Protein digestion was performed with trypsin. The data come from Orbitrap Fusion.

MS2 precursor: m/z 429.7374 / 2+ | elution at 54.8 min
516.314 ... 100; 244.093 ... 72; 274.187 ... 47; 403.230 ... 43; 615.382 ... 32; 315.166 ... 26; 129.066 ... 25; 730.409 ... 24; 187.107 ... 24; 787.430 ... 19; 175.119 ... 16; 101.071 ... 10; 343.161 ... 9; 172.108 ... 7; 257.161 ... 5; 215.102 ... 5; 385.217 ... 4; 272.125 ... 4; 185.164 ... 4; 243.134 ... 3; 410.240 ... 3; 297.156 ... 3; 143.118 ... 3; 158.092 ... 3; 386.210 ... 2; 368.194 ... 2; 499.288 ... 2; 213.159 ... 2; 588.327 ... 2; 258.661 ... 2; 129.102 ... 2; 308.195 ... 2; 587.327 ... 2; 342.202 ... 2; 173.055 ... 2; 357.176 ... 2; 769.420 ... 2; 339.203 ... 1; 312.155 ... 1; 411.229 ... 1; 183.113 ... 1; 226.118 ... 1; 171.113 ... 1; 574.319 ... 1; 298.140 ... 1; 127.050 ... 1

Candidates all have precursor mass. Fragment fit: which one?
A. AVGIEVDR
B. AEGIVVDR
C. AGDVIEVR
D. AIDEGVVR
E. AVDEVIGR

Which one? C, AGDVIEVR.

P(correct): 99%
Peak annotations:
175.119 → y1
274.187 → y2
403.230 → y3
516.314 → y4
258.661 → y4^2+
615.382 → y5
308.195 → y5^2+
730.409 → y6
787.430 → y7
129.066 → b2
244.093 → b3
343.161 → b4
158.092 → y1-NH3
257.161 → y2-NH3
385.217 → y3-H2O
499.288 → y4-NH3
769.420 → y7-H2O
101.071 → a2
315.166 → a4
173.055 → internal GD
185.164 → internal VI-CO
187.107 → internal DV-CO
213.159 → internal VI
215.102 → internal DV
243.134 → internal IE
272.125 → internal GDV
342.202 → internal VIE